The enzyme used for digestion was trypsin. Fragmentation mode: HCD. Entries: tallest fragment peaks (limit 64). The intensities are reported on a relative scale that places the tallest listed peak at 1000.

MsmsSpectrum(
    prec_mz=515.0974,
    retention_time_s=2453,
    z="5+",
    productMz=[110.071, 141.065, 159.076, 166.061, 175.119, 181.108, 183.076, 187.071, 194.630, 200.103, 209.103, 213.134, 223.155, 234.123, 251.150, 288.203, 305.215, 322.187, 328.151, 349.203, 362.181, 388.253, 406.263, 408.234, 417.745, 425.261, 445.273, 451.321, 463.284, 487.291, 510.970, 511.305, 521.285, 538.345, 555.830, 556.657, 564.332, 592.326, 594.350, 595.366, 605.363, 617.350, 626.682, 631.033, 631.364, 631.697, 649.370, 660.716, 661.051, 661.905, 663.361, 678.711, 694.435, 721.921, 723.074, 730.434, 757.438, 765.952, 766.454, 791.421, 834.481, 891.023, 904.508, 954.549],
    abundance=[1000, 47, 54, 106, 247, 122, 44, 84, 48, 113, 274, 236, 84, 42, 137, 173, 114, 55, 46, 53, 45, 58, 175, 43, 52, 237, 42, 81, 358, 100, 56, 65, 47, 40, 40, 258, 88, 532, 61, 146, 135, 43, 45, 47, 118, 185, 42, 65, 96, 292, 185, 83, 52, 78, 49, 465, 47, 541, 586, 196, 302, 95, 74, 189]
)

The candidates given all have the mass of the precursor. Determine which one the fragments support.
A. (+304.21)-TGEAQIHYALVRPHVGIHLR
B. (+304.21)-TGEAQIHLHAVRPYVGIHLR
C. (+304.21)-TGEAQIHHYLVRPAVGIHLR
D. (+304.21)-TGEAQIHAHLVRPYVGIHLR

D. Matched b and y ions: 23 for A, 26 for B, 23 for C and 29 for D.

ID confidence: 0.99
Peak labels: immonium H = 110.071; y13^2+i = 766.454; y13^2 = 765.952; b3 = 592.326; y12^2 = 730.434; b2 = 463.284; y14^2 = 834.481; y11^2 = 661.905; internal HA = 209.103; y14^3 = 556.657; y1 = 175.119; y3 = 425.261; y3^2 = 213.134; b5 = 791.421; y8 = 954.549; b4 = 663.361; b1 = 406.263; y2 = 288.203; y5 = 595.366; internal IH = 251.150; y10^2 = 605.363; internal HA-28 = 181.108; tag ion = 305.215; internal AQ = 200.103; y12^3 = 487.291; y17^3+i = 661.051; y15^2 = 891.023; a3 = 564.332; internal IH-28 = 223.155; internal GE = 187.071; b16^3 = 678.711; y12-17^2 = 721.921; b6 = 904.508; y13^3+i = 511.305; y17^3 = 660.716; y15^3 = 594.350; y13^3 = 510.970; internal IHA = 322.187; internal GE-28 = 159.076; y6 = 694.435; b7^2 = 521.285; y13-17^2 = 757.438; b14^3 = 626.682; y3-17 = 408.234; b2-18 = 445.273; y4 = 538.345; y9^2 = 555.830